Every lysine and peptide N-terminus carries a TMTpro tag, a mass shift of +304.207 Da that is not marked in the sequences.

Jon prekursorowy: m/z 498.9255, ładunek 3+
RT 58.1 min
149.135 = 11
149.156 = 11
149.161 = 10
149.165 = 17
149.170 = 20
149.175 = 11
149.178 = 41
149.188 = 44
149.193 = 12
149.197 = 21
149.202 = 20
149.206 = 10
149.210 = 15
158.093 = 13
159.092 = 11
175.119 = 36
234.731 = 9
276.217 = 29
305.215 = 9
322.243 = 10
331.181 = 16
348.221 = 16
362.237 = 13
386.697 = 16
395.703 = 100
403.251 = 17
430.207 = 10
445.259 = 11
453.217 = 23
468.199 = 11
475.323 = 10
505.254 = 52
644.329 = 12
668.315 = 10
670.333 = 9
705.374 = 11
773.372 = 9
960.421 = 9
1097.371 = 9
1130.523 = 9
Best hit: GLDDERGSWR (prob. 0.99)
Modifications: only the fixed ones | Bond coverage: 7 of 9 | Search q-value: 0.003 | Protein: Eukaryotic translation initiation factor 3 subunit A (Eif3a, P23116) | Stretches of unproven order: G7-W9
Annotation:
y1-17 158.093
W immonium 159.092
y1 175.119
intact tag 305.215
y5^2 331.181
b1 362.237
y6-18^2 386.697
y6^2 395.703
int(ERGS) 430.207
y7^2 453.217
b2 475.323
y4 505.254
y5-17 644.329
b4 705.374
y6-17 773.372

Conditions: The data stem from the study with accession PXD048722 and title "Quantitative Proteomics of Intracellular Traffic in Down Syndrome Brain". Sampled organism(s): Mus musculus. Sample details: strain: Ts65Dn x B6C3F1 offspring; material: cerebral cortex synaptic fraction; extract: Triton-insoluble synaptic fraction. Digestion: trypsin. The peptides were measured on Orbitrap Fusion.